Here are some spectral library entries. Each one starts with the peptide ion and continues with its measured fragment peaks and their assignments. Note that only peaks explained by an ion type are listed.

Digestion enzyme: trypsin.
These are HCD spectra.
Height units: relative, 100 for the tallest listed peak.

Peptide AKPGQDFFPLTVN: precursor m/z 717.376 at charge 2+
120.081: 38 <imm F>
133.061: 100 <y1>
200.140: 32 <b2>
215.103: 16 <y2-NH3>
232.129: 42 <y2>
283.140: 28 <internal PGQ>
294.181: 75 <internal PLT-H2O>
312.192: 22 <internal PLT>
333.177: 10 <y3>
398.167: 46 <internal PGQD>
543.315: 18 <y5>
545.236: 29 <internal PGQDF>
692.304: 57 <internal PGQDFF>
744.368: 12 <b7>
863.443: 8 <a8>
874.410: 20 <b8-NH3>
891.437: 87 <b8>
1101.575: 22 <b10>
1184.611: 43 <b11-H2O>
1202.621: 19 <b11>
Confidence in the match: secure, 99%